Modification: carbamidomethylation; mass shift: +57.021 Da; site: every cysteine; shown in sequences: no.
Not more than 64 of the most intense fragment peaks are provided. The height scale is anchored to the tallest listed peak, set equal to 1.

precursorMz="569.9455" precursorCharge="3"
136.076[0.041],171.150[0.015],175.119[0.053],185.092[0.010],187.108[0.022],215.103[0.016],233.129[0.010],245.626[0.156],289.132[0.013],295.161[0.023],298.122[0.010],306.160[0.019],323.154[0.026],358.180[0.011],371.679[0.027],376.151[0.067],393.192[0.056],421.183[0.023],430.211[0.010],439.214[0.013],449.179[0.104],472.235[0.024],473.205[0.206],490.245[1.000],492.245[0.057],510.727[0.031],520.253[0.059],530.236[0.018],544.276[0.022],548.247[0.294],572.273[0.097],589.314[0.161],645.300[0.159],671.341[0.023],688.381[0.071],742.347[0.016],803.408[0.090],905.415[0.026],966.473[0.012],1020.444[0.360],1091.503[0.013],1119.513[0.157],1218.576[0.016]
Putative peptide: [-17.0265]-QAEHVPPYDVVPSMR
Probability: 99%
Other contenders: none found
PTMs: cyclisation to pyroglutamate on the N-terminus | Formula: C76H114N20O23S | Calculated mass: 1706.8086 Da | Mass error: +3.5 ppm | Intensity explained: 96% | Backbone bonds with an ion: 11 of 14 | Species: Homo sapiens | Order not shown by the fragments: Q1-H4
Interpreted peaks: 490.245 y4, 1020.444 b9, 548.247 b5, 473.205 internal PPYD, 589.314 y5, 645.300 b6, 1119.513 b10, 245.626 y4++, 449.179 b4, 572.273 internal PPYDV, 803.408 y7, 688.381 y6, 376.151 internal PYD, 520.253 a5, 393.192 y3, 175.119 y1, 136.076 imm Y, 510.727 b9++, 371.679 b7++, 905.415 b8, 323.154 b6++, 472.235 y4-H2O, 295.161 y5++, 421.183 a4, 671.341 internal PPYDVV, 187.108 internal DV-CO, 306.160 y2, 530.236 b5-H2O, 1218.576 b11, 742.347 b7, 215.103 internal DV, 289.132 y2-NH3, 966.473 y8, 185.092 internal PS

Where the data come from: Sample: Homo sapiens. Protein cleavage by trypsin. For these spectra the fragmentation method was HCD.